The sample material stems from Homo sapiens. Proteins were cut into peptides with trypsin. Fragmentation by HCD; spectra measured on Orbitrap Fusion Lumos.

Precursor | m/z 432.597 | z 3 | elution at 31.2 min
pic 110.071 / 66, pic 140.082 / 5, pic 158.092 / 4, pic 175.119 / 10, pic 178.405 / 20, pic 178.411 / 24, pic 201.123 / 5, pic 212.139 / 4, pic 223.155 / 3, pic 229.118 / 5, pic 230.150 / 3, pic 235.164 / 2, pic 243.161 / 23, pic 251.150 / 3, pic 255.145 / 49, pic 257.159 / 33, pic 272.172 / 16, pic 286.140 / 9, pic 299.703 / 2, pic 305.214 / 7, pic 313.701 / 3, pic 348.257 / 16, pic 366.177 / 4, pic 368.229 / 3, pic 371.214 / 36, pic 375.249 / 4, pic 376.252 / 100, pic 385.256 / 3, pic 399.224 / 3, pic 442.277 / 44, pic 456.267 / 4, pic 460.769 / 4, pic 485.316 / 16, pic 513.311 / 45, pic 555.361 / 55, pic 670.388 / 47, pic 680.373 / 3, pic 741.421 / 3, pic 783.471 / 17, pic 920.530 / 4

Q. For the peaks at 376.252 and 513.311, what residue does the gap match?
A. The gap comes to 137.059. The residue that fits is histidine (H), residue mass 137.059.

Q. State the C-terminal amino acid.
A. Arginine [R].

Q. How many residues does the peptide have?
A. It has 9 residues.

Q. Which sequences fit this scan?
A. (tmtpro)-AHLDIGLPR, 0.99

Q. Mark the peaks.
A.
b1 376.252
immonium H 110.071
y5 555.361
y2-NH3 255.145
y6 670.388
b2 513.311
y4 442.277
b4++ 371.214
b2++ 257.159
y7 783.471
y2 272.172
a1 348.257
a2 485.316
y1 175.119
internal-DIG 286.140
whole tag 305.214
internal-LD-CO 201.123
internal-LD 229.118
b6++ 456.267
y8++ 460.769
y8 920.530
internal-HLD 366.177
y1-NH3 158.092
y3 385.256
internal-HL 251.150
b3++ 313.701
internal-LDIG 399.224
y3-NH3 368.229
internal-HL-CO 223.155
b4 741.421

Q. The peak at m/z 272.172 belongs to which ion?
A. Identity of m/z 272.172: y2 - the last 2 residues (PR), charge 1+.

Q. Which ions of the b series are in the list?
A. b1, b2, b3, b4 and b6.

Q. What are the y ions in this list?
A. y1, y2, y3, y4, y5, y6, y7 and y8.